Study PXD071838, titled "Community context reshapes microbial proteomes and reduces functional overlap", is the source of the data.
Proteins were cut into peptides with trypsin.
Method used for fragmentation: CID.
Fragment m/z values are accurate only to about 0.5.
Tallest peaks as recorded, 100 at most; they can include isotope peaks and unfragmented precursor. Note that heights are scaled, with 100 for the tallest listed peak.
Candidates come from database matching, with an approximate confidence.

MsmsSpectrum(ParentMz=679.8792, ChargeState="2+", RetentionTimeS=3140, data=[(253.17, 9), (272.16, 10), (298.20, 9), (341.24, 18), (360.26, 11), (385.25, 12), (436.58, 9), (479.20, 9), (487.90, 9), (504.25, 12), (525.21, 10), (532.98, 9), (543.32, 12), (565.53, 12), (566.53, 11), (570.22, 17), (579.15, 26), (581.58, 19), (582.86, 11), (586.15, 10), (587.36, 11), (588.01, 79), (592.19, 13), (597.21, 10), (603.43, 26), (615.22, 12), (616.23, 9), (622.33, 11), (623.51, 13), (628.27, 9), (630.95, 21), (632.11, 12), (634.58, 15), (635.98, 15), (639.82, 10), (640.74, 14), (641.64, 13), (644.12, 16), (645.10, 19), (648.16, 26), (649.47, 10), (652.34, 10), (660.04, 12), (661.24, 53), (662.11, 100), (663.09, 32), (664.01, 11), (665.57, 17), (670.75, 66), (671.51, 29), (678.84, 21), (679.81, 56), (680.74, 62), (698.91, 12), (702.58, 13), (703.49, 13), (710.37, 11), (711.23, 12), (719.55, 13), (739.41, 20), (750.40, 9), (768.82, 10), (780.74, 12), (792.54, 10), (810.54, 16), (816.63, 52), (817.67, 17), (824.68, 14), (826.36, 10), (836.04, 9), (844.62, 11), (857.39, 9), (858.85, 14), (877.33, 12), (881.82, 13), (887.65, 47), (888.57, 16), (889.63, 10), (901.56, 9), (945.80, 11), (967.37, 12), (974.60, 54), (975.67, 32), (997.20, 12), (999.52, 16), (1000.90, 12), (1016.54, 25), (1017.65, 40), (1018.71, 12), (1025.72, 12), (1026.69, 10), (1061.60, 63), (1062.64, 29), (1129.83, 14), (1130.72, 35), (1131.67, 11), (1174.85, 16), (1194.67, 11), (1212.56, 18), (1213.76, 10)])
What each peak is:
y5	603.43
y6 +V	702.58
y7 +N	816.63
y8 +A	887.65
y9 +S	974.60
y10 +S	1061.60
y11 +L	1174.85
y11++	588.01
b3 +LAL	298.20
b4 +S	385.25
b6 +SA	543.32
b12-H2O	1194.67
precursor-H2O++	670.75
y7 isotope	817.67
y8 isotope	888.57
y9 isotope	975.67
y10 isotope	1062.64
Suggested sequence: LALSSANVDEVIK
How sure: confident, 99%
Not ruled out: none found
Chemical formula: C59H103N15O21
Intensity explained: 29%
Bond coverage: 7 of 12
Protein match: BREX system P-loop protein BrxC (SAMN02745229_01197, A0A1M5WZ67)
Precursor neutral mass: 1357.744 Da
Stretches of unproven order: L1-A2, D9-K13